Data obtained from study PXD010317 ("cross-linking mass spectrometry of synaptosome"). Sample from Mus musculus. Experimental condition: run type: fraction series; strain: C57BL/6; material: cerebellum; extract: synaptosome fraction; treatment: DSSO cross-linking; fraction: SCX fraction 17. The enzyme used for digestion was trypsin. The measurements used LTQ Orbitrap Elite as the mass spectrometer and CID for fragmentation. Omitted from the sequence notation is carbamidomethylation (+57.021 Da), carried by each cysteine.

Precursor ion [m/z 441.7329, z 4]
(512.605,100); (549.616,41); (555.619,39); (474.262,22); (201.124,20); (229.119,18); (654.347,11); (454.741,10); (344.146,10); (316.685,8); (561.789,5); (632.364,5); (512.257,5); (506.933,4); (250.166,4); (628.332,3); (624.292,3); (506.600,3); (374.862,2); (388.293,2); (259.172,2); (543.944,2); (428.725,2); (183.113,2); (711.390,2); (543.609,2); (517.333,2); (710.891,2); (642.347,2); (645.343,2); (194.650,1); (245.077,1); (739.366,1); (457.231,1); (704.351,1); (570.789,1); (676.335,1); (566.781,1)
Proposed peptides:
1. VEDLGKVDFEDEIKK	confident, 99%
Mods: none
Monoisotopic mass: 1762.8989 Da
Precursor mass error: +2.0 ppm
Share of listed intensity explained: 82%
Backbone bonds with an ion: 10 of 14
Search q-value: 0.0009
Source protein: WD repeat-containing protein 48 (Wdr48, Q8BH57)
Position in protein: 395-409
Labelled peaks: 194.65 y3^2+; 201.12 a2; 229.12 b2; 245.08 internal-ED; 250.17 y4-H2O^2+; 259.17 y4^2+; 316.69 y5^2+; 344.15 b3; 374.86 y9^3+; 388.29 y3; 428.73 b8^2+; 454.74 y7^2+; 457.23 b4; 474.26 y12^3+; 512.26 y8^2+; 512.61 y13^3+; 517.33 y4; 555.62 y14^3+; 561.79 y9^2+; 566.78 b10^2+; 624.29 b11^2+; 632.36 y5; 642.35 b6; 645.34 y11-H2O^2+; 654.35 y11^2+; 710.89 y12^2+; 711.39 y12^2+ M+1